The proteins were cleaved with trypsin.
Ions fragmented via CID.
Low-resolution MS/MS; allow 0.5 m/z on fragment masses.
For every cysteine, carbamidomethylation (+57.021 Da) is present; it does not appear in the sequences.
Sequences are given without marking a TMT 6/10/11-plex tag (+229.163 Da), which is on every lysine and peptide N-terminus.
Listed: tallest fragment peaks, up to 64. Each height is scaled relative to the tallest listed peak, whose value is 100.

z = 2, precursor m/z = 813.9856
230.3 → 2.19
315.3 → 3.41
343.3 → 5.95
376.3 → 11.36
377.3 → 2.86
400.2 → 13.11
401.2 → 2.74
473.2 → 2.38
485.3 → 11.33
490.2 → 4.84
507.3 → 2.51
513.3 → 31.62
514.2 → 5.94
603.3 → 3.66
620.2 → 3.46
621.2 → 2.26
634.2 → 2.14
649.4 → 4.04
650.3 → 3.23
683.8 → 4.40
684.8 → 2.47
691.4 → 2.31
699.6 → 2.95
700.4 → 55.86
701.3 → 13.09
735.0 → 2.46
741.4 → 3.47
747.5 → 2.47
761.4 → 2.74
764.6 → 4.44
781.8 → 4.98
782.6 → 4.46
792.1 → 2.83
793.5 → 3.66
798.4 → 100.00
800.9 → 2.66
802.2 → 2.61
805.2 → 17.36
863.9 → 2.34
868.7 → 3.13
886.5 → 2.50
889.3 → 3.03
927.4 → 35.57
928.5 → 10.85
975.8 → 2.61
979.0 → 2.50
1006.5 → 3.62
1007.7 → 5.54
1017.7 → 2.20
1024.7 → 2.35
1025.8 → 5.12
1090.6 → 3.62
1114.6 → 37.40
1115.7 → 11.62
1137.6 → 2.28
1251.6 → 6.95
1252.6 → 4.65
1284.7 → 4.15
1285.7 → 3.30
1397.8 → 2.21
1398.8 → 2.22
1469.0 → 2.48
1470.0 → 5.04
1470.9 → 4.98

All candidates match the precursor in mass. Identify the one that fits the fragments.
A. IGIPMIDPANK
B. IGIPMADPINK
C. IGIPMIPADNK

IGIPMADPINK (B).

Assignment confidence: very strong
Annotated peaks: 315.3 a1, 343.3 b1, 376.3 y1, 377.3 y1 M+1, 400.2 b2, 401.2 b2 M+1, 473.2 y2-NH3, 485.3 a3, 490.2 y2, 513.3 b3, 514.2 b3 M+1, 603.3 y3, 700.4 y4, 701.3 y4 M+1, 741.4 b5, 798.4 y5-NH3, 805.2 parent-H2O++, 886.5 y6, 927.4 b7, 928.5 b7 M+1, 1006.5 b8-H2O, 1024.7 b8, 1114.6 y8, 1115.7 y8 M+1, 1137.6 b9, 1251.6 b10, 1252.6 b10 M+1, 1284.7 y10, 1285.7 y10 M+1